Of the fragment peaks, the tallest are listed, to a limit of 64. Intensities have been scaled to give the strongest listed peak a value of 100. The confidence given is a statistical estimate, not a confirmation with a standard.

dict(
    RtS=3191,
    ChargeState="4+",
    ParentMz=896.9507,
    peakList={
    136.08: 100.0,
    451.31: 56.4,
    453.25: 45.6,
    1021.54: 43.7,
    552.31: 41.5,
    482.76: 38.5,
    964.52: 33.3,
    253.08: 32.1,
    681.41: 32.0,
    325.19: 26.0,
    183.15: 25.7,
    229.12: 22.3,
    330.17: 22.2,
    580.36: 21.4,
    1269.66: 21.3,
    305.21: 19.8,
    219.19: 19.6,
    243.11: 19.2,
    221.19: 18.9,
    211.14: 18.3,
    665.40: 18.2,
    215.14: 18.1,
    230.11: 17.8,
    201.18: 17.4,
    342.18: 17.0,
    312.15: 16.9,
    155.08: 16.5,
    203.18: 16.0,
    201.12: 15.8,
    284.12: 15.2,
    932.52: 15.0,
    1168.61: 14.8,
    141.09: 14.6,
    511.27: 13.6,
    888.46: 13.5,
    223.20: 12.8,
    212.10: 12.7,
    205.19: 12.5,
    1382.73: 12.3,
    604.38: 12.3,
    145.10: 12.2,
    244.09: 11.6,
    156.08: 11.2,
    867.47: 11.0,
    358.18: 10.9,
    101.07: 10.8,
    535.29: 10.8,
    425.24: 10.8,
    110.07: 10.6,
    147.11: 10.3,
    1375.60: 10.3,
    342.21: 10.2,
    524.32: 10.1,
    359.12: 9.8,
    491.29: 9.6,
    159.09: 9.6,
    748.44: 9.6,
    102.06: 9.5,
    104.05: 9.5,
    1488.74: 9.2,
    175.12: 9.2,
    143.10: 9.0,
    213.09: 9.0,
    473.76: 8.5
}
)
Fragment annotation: imm(Q) at 101.07; imm(E) at 102.06; imm(Y) at 136.08; int GP at 155.08; int IP-CO at 183.15; a2 at 201.12; int IP at 211.14; int GPG at 212.10; int TI at 215.14; b2 at 229.12; int GTA at 230.11; int NQ at 243.11; int DQ at 244.09; int PGE at 284.12; b3-H2O at 312.15; int PIN at 325.19; b3 at 330.17; int NQV at 342.18; int DQD at 359.12; b4-H2O at 425.24; y1 at 451.31; int PINQ at 453.25; y6-H2O^2 at 473.76; y6^2 at 482.76; y7^2 at 511.27; int PINQV at 552.31; y2 at 580.36; y3 at 681.41; y5 at 867.47; y6 at 964.52; y7 at 1021.54; y8 at 1168.61; y9 at 1269.66; b13 at 1375.60; y10 at 1382.73
Potential peptides:
#1 VETIDGTATEDQDYIPINQVITFGPGETEK[iTRAQ8plex]	90%
Molecular formula: C150[13C]7H246N37[15N]O57; Calculated monoisotopic mass: 3583.7724 Da; Precursor mass error: +0.4 ppm; Bond coverage: 12 of 29; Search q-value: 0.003; Measured neutral mass: 3583.774 Da; Order not fixed by the main ion series: V1-E2, I4-D13, Y14-V20, G26-E27

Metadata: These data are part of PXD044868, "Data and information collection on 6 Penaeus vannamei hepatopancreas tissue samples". Taxon: Penaeus vannamei. Cleavage enzyme: trypsin. The mass spectrometer used for acquisition was Q Exactive HF.